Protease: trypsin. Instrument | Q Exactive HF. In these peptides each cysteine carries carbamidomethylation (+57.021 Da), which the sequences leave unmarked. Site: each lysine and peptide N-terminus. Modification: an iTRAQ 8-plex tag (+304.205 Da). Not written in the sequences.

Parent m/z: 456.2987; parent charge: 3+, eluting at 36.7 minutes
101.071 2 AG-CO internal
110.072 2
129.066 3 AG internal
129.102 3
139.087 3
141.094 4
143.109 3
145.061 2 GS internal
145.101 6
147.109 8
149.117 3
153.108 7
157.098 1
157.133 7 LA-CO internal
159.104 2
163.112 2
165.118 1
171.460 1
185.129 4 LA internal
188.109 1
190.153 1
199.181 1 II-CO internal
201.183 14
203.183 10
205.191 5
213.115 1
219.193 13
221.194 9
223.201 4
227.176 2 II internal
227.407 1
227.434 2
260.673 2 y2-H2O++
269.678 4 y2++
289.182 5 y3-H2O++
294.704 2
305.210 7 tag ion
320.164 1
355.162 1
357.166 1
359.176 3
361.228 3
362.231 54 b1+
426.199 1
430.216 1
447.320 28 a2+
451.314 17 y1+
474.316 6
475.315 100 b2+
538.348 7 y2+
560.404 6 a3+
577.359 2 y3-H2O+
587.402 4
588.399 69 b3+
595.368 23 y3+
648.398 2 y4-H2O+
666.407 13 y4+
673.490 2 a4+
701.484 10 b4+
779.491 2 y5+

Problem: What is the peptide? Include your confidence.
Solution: GIILAGSK
Probability: 0.99